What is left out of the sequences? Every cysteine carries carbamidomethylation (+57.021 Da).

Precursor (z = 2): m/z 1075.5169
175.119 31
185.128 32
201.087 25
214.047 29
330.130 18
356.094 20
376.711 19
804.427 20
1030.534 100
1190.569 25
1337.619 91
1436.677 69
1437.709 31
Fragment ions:
mz,ion
175.119,y1 +R
804.427,y7
1030.534,y9 +PE
1190.569,y10 +C
1337.619,y11 +F
1436.677,y12 +V
185.128,b2 +LA
201.087,int. AE
330.130,int. DDV
Sequence: LAAEDDVVFCPECGSILVR - probable
Modifications: only the fixed ones | Chemical formula: C92H148N24O31S2 | Error: +0.4 ppm | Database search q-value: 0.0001 | Neutral mass: 2149.019 Da | Order taken from the database: L1-A2, A3-V7, P11-E12, C13-V18

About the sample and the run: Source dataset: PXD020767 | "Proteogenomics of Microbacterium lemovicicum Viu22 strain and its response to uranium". Taxonomy: Microbacterium sp. LEw-1055. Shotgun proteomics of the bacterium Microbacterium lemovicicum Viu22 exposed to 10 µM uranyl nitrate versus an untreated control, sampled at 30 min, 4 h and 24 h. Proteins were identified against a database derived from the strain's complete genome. The sample: strain: Viu22. Proteins were digested with trypsin. Spectrometer: Q Exactive HF.